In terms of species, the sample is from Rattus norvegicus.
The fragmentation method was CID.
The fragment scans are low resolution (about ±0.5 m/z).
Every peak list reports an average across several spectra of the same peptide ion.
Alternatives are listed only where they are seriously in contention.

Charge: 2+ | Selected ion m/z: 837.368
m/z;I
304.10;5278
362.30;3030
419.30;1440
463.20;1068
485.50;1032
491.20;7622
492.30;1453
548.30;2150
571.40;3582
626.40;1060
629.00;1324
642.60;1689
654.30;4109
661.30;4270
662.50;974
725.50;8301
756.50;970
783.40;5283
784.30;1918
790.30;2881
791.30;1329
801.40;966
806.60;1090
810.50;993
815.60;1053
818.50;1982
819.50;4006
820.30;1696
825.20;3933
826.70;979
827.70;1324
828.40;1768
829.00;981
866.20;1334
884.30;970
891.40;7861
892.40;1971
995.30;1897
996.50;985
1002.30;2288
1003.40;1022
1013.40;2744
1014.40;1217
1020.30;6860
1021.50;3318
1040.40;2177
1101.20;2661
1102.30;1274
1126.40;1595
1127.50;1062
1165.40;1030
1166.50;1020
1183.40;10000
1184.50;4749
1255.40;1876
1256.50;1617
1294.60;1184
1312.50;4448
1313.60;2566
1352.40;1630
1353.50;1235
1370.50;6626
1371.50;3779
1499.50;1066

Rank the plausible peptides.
{"Q[Gln->pyro-Glu]LHEYETELEDER": "99%"}

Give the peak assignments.
y9 (1183.40) | y11^2 (725.50) | y7 (891.40) | b4 (491.20) | y8 (1020.30) | b11 (1370.50) | b6 (783.40) | y2 (304.10) | y9+i (1184.50) | y10 (1312.50) | y5 (661.30) | b5 (654.30) | b11+i (1371.50) | b3 (362.30) | y6 (790.30) | b8 (1013.40) | y10+i (1313.60) | y4 (548.30) | y7+i (892.40) | b6+i (784.30) | b8-H2O (995.30) | b10 (1255.40) | parent-H2O^2 (828.40) | b10+i (1256.50) | b9 (1126.40) | b4+i (492.30) | y3 (419.30) | y6+i (791.30) | b8+i (1014.40) | a4 (463.20) | b12 (1499.50) | b9+i (1127.50) | b7 (884.30)

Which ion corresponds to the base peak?
The peak at m/z 1183.40 is assigned to y9, which represents the last 9 residues (YETELEDER), charge 1+.

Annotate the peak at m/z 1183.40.
The signal at m/z 1183.40 is annotated y9: the last 9 residues (YETELEDER), charge 1+.

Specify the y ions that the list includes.
y2, y3, y4, y5, y6, y7, y8, y9, y10 and y11.

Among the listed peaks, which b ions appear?
b3, b4, b5, b6, b7, b8, b9, b10, b11 and b12.